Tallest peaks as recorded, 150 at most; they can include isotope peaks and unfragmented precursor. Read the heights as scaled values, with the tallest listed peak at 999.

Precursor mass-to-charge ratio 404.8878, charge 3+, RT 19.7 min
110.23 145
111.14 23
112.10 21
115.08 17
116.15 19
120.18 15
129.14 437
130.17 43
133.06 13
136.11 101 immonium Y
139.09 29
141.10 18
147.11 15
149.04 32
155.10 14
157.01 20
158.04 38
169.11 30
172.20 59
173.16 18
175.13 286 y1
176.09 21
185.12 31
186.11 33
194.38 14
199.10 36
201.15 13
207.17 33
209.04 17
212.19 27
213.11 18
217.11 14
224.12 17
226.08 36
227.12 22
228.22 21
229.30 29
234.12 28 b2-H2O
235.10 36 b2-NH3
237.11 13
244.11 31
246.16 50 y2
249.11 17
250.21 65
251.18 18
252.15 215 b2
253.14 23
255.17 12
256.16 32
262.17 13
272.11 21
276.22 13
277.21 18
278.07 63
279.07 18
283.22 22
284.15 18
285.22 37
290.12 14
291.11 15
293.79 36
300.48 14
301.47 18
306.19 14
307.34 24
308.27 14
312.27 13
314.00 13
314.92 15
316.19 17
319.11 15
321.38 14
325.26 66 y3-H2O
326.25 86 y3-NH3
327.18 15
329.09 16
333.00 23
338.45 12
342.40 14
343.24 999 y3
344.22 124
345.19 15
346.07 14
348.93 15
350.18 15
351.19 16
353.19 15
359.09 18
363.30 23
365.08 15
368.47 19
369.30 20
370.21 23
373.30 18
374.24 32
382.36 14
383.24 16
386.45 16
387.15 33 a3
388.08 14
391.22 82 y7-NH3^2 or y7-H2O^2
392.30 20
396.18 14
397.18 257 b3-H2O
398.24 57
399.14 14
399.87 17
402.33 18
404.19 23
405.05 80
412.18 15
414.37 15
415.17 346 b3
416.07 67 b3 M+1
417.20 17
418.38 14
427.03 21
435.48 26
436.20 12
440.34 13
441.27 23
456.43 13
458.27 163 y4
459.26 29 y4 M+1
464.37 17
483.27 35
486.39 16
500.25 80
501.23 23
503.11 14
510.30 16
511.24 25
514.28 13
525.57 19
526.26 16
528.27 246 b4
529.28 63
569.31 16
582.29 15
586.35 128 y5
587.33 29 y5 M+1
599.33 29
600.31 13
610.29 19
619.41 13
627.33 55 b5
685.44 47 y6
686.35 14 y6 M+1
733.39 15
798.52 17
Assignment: HNYLVKDPAR
Estimated confidence: 99%
Monoisotopic mass: 1211.6411 Da
Mass error: +0.4 ppm
Explained intensity: 49%
Bonds covered: 8 of 9
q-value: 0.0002
Order not fixed by the main ion series: H1-N2

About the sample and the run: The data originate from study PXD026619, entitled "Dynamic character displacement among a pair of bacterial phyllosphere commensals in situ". Species listed for the study: Rhizobium sp. Leaf68 and Sphingomonas sp. Leaf257. Cleaved with trypsin. The peptide ions were fragmented by HCD; the mass spectrometer was Orbitrap Fusion. Fragments were measured at unit resolution, so match them within 0.5 m/z.